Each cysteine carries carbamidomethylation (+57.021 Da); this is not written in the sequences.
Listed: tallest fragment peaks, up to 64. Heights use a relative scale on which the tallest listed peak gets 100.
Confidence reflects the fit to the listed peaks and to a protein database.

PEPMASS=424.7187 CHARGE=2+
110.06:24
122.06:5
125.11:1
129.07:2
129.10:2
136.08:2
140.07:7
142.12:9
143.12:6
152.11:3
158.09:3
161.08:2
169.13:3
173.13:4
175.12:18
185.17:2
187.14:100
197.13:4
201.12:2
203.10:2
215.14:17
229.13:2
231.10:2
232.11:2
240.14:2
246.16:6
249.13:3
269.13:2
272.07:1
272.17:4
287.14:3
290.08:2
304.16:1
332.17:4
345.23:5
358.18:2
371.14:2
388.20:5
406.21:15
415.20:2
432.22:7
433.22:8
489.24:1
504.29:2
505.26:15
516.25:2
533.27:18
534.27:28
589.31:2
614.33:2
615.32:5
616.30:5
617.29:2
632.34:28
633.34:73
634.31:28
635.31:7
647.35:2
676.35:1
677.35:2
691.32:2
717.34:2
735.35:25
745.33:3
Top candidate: LTECVAR
Chance of being right: 0.99
Lower-ranked matches: none
Modified residues: only the fixed ones
Calculated mass: 847.4222 Da
Explained intensity: 36%
Bonds covered: 6 of 6
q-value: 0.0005
Fragment matches: y1-NH3 = 158.09 | y1 = 175.12 | a2 = 187.14 | b2-H2O = 197.13 | b2 = 215.14 | y2-NH3 = 229.13 | y2 = 246.16 | y3 = 345.23 | y4 = 505.26 | y6-H2O = 717.34 | y6 = 735.35

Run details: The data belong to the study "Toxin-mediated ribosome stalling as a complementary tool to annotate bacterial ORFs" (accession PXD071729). The origin of the sample is Mycobacterium tuberculosis H37Rv. The peptides come from proteins digested with trypsin. Spectrometer: Orbitrap Eclipse.